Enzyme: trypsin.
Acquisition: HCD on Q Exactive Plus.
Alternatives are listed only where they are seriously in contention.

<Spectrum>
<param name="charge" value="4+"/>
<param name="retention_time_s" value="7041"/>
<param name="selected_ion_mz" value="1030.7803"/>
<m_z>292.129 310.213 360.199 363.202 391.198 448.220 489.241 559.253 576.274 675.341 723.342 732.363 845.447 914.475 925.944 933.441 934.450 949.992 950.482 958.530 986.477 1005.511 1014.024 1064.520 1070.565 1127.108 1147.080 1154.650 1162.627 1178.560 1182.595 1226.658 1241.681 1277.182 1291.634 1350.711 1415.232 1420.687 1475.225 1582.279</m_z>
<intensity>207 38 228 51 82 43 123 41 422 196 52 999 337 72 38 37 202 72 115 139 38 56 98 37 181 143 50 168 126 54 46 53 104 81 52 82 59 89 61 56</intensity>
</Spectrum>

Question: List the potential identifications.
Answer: GYAVGQFNLNNLEFTQAILQAAEEEKSPVILGVSEGAGR 0.99

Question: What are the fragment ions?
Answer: b(3) = 292.129, internal PVI = 310.213, y(4) = 360.199, a(4) = 363.202, b(4) = 391.198, b(5) = 448.220, y(5) = 489.241, b(6)-17 = 559.253, b(6) = 576.274, y(7) = 675.341, b(7) = 723.342, y(8) = 732.363, y(9) = 845.447, y(18)(2+) = 914.475, b(9)-17 = 933.441, y(19)(2+) = 949.992, b(9) = 950.482, y(10) = 958.530, y(20)-17(2+) = 1005.511, y(20)(2+) = 1014.024, b(10) = 1064.520, y(21)(2+) = 1070.565, y(22)(2+) = 1127.108, y(12) = 1154.650, y(23)(2+) = 1162.627, b(11) = 1178.560, y(24)(2+) = 1226.658, y(13) = 1241.681, y(25)(2+) = 1277.182, b(12) = 1291.634, y(26)(2+) = 1350.711, y(27)(2+) = 1415.232, b(13) = 1420.687, b(27)-17(2+) = 1475.225

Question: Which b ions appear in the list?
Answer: b3, b4, b5, b6, b7, b9, b10, b11, b12 and b13.

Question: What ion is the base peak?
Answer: m/z 732.363 = y(8); the last 8 residues (GVSEGAGR), charge 1+.

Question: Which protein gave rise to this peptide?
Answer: Probable fructose-bisphosphate aldolase (fbaA, P13243, Bacillus subtilis), residues 17 to 55.